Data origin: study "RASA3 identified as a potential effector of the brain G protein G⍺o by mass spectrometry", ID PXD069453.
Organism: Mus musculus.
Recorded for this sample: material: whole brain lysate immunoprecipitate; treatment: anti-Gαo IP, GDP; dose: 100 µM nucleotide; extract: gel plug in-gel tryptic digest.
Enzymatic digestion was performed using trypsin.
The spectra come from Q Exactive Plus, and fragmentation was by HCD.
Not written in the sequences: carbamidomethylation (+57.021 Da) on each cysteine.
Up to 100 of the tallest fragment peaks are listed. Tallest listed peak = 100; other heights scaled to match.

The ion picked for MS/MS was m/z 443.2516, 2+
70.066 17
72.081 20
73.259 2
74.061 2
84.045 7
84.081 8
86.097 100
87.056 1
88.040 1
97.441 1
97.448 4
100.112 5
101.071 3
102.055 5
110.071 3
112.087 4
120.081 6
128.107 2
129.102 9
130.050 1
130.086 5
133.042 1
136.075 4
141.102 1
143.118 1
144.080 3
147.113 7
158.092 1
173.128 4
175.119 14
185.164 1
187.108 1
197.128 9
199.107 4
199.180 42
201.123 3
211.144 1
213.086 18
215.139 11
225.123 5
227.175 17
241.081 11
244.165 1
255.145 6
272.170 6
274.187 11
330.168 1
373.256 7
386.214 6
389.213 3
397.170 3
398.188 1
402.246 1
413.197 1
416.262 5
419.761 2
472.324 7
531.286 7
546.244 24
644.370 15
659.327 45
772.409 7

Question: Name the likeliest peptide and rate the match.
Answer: LLLCNPR (confidence 99%)

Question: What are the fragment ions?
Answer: 70.066 (P immonium), 86.097 (L/I immonium), 87.056 (N immonium), 112.087 (R-NH3 immonium), 133.042 (C(cam) immonium), 158.092 (y1-NH3), 175.119 (y1), 199.180 (a2), 227.175 (b2), 255.145 (y2-NH3), 272.170 (y2), 330.168 (y5^2+), 386.214 (y3), 546.244 (y4), 659.327 (y5), 772.409 (y6)